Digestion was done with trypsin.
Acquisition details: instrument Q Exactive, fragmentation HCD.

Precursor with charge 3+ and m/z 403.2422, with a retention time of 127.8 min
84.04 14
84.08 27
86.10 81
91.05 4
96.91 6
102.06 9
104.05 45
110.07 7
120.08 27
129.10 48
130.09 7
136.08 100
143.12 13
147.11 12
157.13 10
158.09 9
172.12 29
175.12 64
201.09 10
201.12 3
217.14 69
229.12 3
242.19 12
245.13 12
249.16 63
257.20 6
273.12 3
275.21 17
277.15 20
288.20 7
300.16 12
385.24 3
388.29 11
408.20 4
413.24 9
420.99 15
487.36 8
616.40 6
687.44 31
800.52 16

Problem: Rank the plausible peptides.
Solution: MLYLAEVLKK (99%)

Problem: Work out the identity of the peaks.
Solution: y1 147.11; y2 275.21; y3 388.29; y4 487.36; y5 616.40; y6 687.44; y7 800.52; b2 245.13; b3 408.20; y1-H2O 129.10; y1-NH3 130.09; y2-H2O 257.20; a2 217.14; int(AE) 201.09; int(EV-CO) 201.12; int(EV) 229.12; int(LK) 242.19; int(LY-CO) 249.16; int(LY) 277.15; int(AEV) 300.16; int(LAEV) 413.24; immonium E-H2O 84.04; immonium K-NH3 84.08; immonium L/I 86.10; immonium E 102.06; immonium M 104.05; immonium Y 136.08

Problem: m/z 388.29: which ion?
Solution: m/z 388.29 is assigned as y3, that is, the last 3 residues (LKK), charge 1+.

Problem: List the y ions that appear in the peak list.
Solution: y1, y2, y3, y4, y5, y6 and y7.

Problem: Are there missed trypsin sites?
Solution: 1, namely after K9.

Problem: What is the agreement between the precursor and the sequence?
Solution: Error in ppm: +0.1 (calculated m/z 403.2421).